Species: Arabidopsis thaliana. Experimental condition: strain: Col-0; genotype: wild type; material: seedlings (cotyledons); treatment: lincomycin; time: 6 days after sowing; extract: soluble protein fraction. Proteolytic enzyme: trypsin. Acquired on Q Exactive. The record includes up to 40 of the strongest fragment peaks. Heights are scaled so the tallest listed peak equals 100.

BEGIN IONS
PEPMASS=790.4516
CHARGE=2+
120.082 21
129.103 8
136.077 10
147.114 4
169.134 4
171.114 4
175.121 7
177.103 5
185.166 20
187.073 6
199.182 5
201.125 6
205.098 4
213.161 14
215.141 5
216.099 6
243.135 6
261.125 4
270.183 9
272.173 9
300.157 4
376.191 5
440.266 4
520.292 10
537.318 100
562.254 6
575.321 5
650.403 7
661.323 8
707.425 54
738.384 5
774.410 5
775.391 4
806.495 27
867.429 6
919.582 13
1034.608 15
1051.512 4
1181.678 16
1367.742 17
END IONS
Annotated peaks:
- 175.121: y1
- 272.173: y2
- 440.266: y4
- 537.318: y5
- 650.403: y6
- 707.425: y7
- 806.495: y8
- 919.582: y9
- 1034.608: y10
- 1181.678: y11
- 1367.742: y13
- 213.161: b2
- 270.183: b3
- 661.323: b6
- 774.410: b7
- 520.292: y5-NH3
- 185.166: a2
- 171.114: internal LG
- 187.073: internal GE
- 300.157: internal LGE
- 376.191: internal FDL
- 120.082: F immonium
Candidate: VLGEFDLVGIPPAPR
Conf.: very high
Close rivals: none close
Mods: none; Monoisotopic mass: 1578.8770 Da; Error: +7.4 ppm; Explained intensity: 79%; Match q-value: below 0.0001; Residues whose order the peaks leave open: V1-L2, P12-A13